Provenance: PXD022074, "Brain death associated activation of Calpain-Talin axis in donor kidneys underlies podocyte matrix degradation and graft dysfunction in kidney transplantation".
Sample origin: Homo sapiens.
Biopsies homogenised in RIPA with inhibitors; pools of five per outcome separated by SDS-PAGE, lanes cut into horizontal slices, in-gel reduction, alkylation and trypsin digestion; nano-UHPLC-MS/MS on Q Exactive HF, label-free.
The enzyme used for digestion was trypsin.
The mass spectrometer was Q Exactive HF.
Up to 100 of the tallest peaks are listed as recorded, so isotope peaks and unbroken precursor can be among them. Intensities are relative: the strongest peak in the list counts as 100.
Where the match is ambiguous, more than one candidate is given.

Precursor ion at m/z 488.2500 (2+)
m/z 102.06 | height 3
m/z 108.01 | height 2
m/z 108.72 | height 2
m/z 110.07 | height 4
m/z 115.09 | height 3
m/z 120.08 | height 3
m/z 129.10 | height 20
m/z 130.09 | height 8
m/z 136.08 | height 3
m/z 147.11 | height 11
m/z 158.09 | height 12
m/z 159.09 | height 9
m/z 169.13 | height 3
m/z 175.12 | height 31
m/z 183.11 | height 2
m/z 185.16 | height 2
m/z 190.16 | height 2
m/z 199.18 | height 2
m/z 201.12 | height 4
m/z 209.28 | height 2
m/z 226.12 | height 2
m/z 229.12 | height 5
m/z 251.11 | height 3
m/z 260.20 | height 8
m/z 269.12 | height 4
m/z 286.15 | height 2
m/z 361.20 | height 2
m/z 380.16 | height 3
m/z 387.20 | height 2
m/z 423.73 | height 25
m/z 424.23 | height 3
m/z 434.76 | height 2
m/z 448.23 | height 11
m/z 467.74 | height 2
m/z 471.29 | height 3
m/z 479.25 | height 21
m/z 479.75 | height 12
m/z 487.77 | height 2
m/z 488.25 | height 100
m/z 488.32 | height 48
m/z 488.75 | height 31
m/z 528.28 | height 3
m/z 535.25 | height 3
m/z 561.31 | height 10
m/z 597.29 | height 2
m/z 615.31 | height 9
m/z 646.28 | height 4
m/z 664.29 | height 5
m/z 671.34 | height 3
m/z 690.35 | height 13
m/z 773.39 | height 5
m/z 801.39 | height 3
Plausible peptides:
#1 ERELSWR - very likely, 90%
Elemental formula: C42H66N14O13
Error: -8.1 ppm
Explained intensity: 64%
Bonds covered: 6 of 6
Ion assignments: a1+ at 102.06, y1-NH3+ at 158.09, W immonium at 159.09, y1+ at 175.12, int. LS-H2O at 183.11, int. LS at 201.12, b2-NH3+ at 269.12, b2+ at 286.15, y2+ at 361.20, a3+ at 387.20, y6++ at 423.73, y6++ M+1 at 424.23, y3+ at 448.23, parent-H2O++ at 479.25, parent++ at 488.25, parent++ M+1 at 488.75, b4+ at 528.28, y4+ at 561.31, b5-H2O+ at 597.29, b5+ at 615.31, y5+ at 690.35, a6+ at 773.39, b6+ at 801.39